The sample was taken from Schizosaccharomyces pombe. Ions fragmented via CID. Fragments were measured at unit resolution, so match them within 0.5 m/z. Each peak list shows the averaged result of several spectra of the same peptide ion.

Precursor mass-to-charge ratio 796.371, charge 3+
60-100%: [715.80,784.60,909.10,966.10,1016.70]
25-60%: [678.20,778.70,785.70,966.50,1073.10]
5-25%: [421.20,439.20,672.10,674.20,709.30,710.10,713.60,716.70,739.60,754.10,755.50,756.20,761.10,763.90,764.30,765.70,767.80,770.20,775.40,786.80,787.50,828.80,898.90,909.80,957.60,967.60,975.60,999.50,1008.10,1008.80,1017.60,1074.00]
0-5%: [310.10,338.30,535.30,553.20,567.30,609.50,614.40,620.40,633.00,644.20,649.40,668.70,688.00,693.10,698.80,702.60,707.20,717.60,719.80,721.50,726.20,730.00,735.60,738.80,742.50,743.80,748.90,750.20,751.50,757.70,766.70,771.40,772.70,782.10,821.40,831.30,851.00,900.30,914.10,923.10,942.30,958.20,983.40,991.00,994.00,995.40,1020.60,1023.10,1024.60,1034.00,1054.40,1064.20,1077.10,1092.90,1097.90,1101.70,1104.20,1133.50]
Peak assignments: 614.40 = y5, 1133.50 = y9, 674.20 = y11^2 +NV, 755.50 = y12^2 +Y, 828.80 = y13^2 +F, 909.10 = y14^2 +C[Carbamidomethyl], 966.10 = y15^2 +N, 1016.70 = y16^2 +T, 678.20 = y16^3, 1073.10 = y17^2 +L, 715.80 = y17^3, 439.20 = b4-H2O, 709.30 = b11^2 or y6-H2O
Call: ELLTNC[Carbamidomethyl]FYNVYENLSNHEK - 99%
Chemical formula: C105H155N27O35S | Theoretical neutral mass: 2386.0900 Da | Bonds covered: 9 of 18 | From protein: Probable nucleolar pre-ribosomal-associated protein 2 (urb2, Q09804) | Order not shown by the fragments: E1-L2, N9-V10, Y11-L14, S15-K19